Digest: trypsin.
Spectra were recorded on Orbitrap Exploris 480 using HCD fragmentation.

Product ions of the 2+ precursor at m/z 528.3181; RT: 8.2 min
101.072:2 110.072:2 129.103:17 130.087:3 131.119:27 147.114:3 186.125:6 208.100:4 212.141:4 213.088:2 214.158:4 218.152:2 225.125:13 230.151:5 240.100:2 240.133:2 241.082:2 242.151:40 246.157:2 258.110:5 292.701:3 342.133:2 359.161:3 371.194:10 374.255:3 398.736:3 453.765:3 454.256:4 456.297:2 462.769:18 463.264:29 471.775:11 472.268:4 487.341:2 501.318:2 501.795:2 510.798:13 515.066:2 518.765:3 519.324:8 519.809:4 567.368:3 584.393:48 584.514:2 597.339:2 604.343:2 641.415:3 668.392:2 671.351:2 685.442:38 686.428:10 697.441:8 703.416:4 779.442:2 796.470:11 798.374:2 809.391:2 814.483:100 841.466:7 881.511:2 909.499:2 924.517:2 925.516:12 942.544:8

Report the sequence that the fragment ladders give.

With a charge of 2+, the precursor at m/z 528.3181 amounts to 1054.622 Da as a neutral molecule.

From a start of water plus a proton (19.018), the y ions read from the C-terminal end:
y1 147.114: +128.096 = K
y2 218.152: +71.038 = A
y3 374.255: +156.103 = R
y4 487.341: +113.086 = L/I
y5 584.393: +97.052 = P
y6 685.442: +101.049 = T
y7 814.483: +129.041 = E
y8 942.544: +128.061 = Q
From the final y ion to the whole peptide (MH+): 113.08 = L/I

The b-ion series, read from the N-terminus, with a start of 1.007 (one proton):
b2 242.151: +241.144 = a gap that fits L/I + Q (order open)
b3 371.194: +129.043 = E

The spectrum matches LQETPLRAK, whose calculated mass is 1054.613 Da. Note that the steps do not separate L from I.

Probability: 99%
Identified fragments:
- y1 +K, 147.114
- y2 +A, 218.152
- y3 +R, 374.255
- y4 +L, 487.341
- y5 +P, 584.393
- y5(2+), 292.701
- y6 +T, 685.442
- y7 +E, 814.483
- y8 +Q, 942.544
- y8(2+), 471.775
- b2 +LQ, 242.151
- b3 +E, 371.194
- y1-H2O, 129.103
- y1-NH3, 130.087
- y5-NH3, 567.368
- y7-H2O, 796.470
- y7-H2O(2+), 398.736
- y8-NH3, 925.516
- y8-H2O(2+), 462.769
- y8-NH3(2+), 463.264
- b2-NH3, 225.125
- a2, 214.158
- precursor-NH3(2+), 519.809
- internal QE-H2O, 240.100
- internal QE, 258.110
- internal QET, 359.161
- Q immonium, 101.072